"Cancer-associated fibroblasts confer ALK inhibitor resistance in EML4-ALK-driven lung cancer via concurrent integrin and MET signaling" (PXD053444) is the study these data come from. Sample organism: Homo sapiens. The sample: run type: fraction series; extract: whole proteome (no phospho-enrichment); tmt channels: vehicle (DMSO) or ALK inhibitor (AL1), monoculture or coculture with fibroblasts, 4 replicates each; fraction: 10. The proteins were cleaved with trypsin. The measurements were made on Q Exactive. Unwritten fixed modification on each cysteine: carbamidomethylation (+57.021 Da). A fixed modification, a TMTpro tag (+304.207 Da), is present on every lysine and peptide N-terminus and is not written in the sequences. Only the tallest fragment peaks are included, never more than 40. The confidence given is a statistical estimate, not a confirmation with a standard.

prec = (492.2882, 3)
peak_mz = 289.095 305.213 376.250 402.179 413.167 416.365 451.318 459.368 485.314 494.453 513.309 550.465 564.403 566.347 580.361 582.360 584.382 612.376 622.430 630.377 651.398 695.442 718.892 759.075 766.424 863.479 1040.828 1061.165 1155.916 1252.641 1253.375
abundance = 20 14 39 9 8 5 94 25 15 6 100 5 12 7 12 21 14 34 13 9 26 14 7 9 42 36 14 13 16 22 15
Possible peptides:
* AHVPDAEK [confident, 99%]
Chemical formula: C53[13C]14H109N13[15N]4O19
Theoretical neutral mass: 1473.8437 Da
Cleavages seen: 7 of 7
Protein match: Tyrosine-protein phosphatase non-receptor type 21 (PTPN21, Q16825)
Taxon: Homo sapiens
Measured neutral mass: 1473.843 Da
Order not fixed by the main ion series: none
Explained peaks: {"305.213": "intact tag", "376.250": "b1", "413.167": "internal-PDAE", "451.318": "y1", "485.314": "a2", "513.309": "b2", "580.361": "y2", "584.382": "a3", "612.376": "b3", "651.398": "y3", "766.424": "y4", "863.479": "y5"}